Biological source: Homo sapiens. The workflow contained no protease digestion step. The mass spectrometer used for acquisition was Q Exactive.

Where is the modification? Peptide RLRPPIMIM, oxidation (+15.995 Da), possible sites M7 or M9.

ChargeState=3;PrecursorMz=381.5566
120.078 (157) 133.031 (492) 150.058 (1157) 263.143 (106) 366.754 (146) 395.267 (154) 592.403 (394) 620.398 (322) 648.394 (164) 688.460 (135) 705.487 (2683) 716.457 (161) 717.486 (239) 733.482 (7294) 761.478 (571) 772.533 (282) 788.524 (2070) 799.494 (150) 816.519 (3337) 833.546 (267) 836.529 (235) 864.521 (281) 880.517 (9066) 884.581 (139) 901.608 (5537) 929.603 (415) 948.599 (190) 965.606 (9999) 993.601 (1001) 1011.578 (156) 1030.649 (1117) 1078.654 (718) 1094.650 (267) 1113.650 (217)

y1 at 150.058, b7 at 880.517 and b8 at 993.601 can be explained by M7 but not by M9. The site is M7, and the peptide is written RLRPPIM(+15.99)IM.

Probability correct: 98%
Fragment assignments: 150.06 y1, 263.14 y2, 592.40 a5, 620.40 b5, 705.49 a6, 716.46 b6-NH3, 733.48 b6, 816.52 b7-CH4SO, 880.52 b7, 929.60 b8-CH4SO, 965.61 a8, 993.60 b8